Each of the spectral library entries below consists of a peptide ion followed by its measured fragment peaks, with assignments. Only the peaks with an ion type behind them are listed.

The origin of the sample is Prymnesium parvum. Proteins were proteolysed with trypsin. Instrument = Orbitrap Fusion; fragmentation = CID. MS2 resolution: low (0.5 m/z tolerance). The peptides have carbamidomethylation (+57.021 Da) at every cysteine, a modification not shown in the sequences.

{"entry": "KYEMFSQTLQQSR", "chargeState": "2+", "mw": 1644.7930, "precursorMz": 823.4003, "masses": [275.17, 390.18, 518.28, 631.37, 699.23, 732.54, 814.84, 860.36, 947.54, 1094.63, 1095.51, 1128.60, 1129.58, 1225.60, 1226.58, 1354.66, 1355.57, 1517.66, 1518.67], "heights": [13, 27, 36, 20, 18, 53, 85, 21, 92, 100, 20, 29, 19, 33, 27, 38, 20, 28, 17], "annotation": ["b2-NH3", "y3", "y4", "y5", "b5", "y6", "parent-H2O++", "y7", "y8", "y9", "y9 iso1", "b9", "b9 iso1", "y10", "y10 iso1", "y11", "y11 iso1", "y12", "y12 iso1"]}
ID confidence: high

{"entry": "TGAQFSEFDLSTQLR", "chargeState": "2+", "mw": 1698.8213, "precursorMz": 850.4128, "masses": [358.14, 416.26, 505.16, 517.46, 604.29, 605.47, 703.34, 717.49, 832.60, 841.46, 979.52, 980.40, 1096.54, 1097.48, 1108.55, 1195.72, 1266.63, 1342.74, 1343.63, 1412.75], "heights": [22, 11, 18, 13, 63, 16, 25, 21, 100, 42, 57, 18, 22, 14, 19, 24, 13, 39, 14, 11], "annotation": ["b4", "y3", "b5", "y4", "y5", "y5 iso1", "b7-H2O", "y6", "y7", "parent-H2O++", "y8", "y8 iso1", "b10", "b10 iso1", "y9", "y10", "b12-H2O", "y11", "y11 iso1", "b13"]}
ID confidence: high

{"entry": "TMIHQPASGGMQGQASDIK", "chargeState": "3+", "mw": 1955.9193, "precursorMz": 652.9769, "masses": [260.23, 375.31, 423.71, 462.23, 483.22, 489.23, 533.33, 556.22, 589.71, 611.41, 620.25, 644.28, 647.08, 661.34, 712.78, 718.49, 719.42, 748.45, 779.42, 791.88, 829.45, 846.45, 847.29, 849.82, 866.38, 906.00, 977.51, 980.53, 981.43, 1111.47, 1178.50], "heights": [22, 13, 15, 26, 6, 10, 18, 23, 6, 28, 43, 20, 6, 6, 19, 100, 19, 16, 9, 11, 10, 40, 15, 21, 8, 11, 7, 11, 8, 7, 9], "annotation": ["y2", "y3", "y8++", "y4 or b9++", "b4", "y9++", "y5", "b11++", "y12++", "b5 or b12-H2O++", "b12++", "y6-NH3", "parent-H2O+++", "y6", "b14++", "y7", "y7 iso1", "b15++", "b7", "b16++", "y8-NH3", "y8", "y8 iso1", "b17++", "b8", "b18++", "y9", "b10", "b10 iso1", "b11", "y12"]}
ID confidence: high